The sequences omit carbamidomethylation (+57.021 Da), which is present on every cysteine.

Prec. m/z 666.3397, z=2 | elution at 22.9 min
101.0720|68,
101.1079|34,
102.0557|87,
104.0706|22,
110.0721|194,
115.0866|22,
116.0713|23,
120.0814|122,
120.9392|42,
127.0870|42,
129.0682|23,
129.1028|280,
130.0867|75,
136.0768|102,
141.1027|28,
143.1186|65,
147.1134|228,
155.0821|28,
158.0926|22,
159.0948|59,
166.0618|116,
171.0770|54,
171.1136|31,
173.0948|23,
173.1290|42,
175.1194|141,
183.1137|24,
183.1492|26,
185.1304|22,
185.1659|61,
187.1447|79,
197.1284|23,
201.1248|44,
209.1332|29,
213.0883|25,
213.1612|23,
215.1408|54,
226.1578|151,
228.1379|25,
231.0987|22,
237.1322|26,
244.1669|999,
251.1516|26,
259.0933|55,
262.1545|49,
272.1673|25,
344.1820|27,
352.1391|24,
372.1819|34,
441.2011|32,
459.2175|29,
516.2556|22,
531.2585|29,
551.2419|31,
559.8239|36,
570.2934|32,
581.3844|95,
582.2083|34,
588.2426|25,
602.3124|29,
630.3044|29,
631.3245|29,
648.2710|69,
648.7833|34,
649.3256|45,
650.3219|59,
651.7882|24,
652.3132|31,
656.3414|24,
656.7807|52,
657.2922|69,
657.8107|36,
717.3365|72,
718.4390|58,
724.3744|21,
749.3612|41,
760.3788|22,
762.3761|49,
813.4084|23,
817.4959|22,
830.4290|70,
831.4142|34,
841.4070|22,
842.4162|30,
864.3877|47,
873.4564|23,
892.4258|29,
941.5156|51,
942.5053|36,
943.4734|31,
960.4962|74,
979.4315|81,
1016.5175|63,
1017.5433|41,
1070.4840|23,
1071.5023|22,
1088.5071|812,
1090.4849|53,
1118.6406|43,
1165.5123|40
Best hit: (+27.99)-TEISFRPNDPK (prob. 80%)
Annotated peaks: 101.1079: imm(K); 102.0557: a1; 120.0814: imm(F); 129.1028: y1-H2O; 130.0867: y1-NH3; 147.1134: y1; 173.1290: int. IS-CO; 183.1137: int. IS-H2O; 201.1248: int. IS; 213.0883: int. DP; 226.1578: y2-H2O; 231.0987: a2; 244.1669: y2; 259.0933: b2; 344.1820: a3; 372.1819: b3; 441.2011: b4-H2O; 459.2175: b4; 570.2934: y5; 657.8107: prec-NH3²⁺; 762.3761: b6; 842.4162: b7-NH3; 873.4564: y7; 943.4734: y8-NH3; 960.4962: y8; 1070.4840: b9-H2O; 1088.5071: b9

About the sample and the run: The sample analysed here came from Homo sapiens. Sample conditions: material: kidney biopsy, formalin-fixed paraffin-embedded; clinical group: focal segmental glomerulosclerosis (children). The digest was prepared with trypsin. Fragmentation: HCD; instrument: Q Exactive HF.